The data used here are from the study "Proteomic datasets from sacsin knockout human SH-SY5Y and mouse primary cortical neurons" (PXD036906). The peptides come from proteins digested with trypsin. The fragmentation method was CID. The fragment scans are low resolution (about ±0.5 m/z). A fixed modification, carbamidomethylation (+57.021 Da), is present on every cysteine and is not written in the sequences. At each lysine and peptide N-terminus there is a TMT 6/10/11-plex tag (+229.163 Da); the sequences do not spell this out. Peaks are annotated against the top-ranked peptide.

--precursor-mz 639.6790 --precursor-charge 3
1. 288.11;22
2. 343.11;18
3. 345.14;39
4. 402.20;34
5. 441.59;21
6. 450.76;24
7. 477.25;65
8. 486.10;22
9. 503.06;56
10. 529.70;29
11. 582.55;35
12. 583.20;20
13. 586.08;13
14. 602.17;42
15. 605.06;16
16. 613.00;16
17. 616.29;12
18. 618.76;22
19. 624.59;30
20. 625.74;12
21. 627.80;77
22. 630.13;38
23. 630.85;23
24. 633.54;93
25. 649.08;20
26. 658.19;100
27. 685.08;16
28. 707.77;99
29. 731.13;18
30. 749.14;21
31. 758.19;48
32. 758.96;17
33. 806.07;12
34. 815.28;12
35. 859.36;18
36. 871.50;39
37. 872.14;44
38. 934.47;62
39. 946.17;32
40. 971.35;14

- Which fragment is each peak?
  y2 +LR: 288.11
y3 +N: 402.20
y4 +T: 503.06
y5 +V: 602.17
y6 +E: 731.13
y7 +Q: 859.36
y8 +S: 946.17
b1 +I: 343.11
b4 +DGA: 586.08
b5 +V: 685.08
b7^2+ +QS: 450.76
b8 +A: 971.35
b9^2+ +S: 529.70
b11^2+ +QE: 658.19
b12^2+ +V: 707.77
b13^2+ +T: 758.19
b14^2+ +N: 815.28
b15^2+ +L: 872.14
b8-H2O^2+: 477.25
b8^2+ or y4-NH3: 486.10
parent-H2O^3+: 633.54

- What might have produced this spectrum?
  IDGAVQSASQEVTNLR
Certainty: confident

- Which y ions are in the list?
  y2, y3, y4, y5, y6, y7 and y8.

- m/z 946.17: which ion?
  At m/z 946.17 the ion is y8, which denotes the last 8 residues (SQEVTNLR), charge 1+.